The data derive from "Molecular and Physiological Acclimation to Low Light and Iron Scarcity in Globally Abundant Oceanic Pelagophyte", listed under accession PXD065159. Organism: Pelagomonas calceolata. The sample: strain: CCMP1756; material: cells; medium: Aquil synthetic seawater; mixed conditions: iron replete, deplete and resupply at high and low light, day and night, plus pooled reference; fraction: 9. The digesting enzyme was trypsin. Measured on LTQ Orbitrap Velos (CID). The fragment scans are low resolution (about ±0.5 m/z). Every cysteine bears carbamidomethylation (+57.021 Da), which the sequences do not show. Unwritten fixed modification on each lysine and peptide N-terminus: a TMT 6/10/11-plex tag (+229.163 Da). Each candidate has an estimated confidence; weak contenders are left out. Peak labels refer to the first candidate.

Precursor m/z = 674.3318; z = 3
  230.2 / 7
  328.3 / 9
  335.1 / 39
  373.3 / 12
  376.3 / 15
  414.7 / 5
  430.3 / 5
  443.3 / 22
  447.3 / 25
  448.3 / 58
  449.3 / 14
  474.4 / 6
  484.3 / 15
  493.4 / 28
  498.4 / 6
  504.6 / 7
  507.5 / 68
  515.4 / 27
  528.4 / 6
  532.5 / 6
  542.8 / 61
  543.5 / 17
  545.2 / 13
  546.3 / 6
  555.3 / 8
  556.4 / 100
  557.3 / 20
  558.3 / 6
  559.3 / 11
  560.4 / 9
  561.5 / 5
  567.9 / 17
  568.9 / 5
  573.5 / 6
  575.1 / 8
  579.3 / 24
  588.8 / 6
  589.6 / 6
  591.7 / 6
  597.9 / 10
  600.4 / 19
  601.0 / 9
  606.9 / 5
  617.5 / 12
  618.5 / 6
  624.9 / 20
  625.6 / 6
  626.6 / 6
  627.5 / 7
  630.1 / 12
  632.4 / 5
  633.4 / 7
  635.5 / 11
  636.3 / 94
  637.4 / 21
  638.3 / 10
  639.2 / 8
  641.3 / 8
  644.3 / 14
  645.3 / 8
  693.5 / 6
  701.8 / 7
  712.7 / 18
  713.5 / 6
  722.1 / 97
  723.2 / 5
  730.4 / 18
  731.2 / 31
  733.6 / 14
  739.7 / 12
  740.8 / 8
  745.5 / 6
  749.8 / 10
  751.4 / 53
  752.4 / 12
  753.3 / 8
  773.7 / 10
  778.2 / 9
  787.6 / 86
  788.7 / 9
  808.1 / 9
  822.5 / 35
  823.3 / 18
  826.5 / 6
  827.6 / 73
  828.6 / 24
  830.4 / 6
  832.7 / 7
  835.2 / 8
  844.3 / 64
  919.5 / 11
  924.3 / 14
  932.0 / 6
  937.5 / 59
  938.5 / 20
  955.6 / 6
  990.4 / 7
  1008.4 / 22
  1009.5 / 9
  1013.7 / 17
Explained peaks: 556.4 is b4; 722.1 is b13++; 636.3 is y5; 787.6 is b14++; 827.6 is b7; 507.5 is b8++; 844.3 is b15++; 542.8 is b9++; 937.5 is y8; 448.3 is y3; 751.4 is y6; 335.1 is y2; 822.5 is y7; 579.3 is y4; 828.6 is b7 M+1; 1008.4 is y9; 443.3 is b3; 637.4 is y5 M+1; 557.3 is b4 M+1; 938.5 is y8 M+1; 600.4 is b10++; 823.3 is y7 M+1; 1013.7 is b8; 376.3 is y6++; 449.3 is y3 M+1; 733.6 is y13++; 752.4 is y6 M+1; 597.9 is y10++; 1009.5 is y9 M+1; 990.4 is y9-H2O; 498.4 is b8-H2O++; 693.5 is b12++; 528.4 is a4; 430.3 is y3-H2O
Suggested sequence: AAAIVGDWADADGMLCR
Match confidence: 0.99
Mods: only the fixed ones | Calculated monoisotopic mass: 2019.9709 Da | Error: +1.3 ppm | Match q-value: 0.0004 | Precursor neutral mass: 2019.974 Da | Stretches of unproven order: A1-A3, V5-D7, C16-R17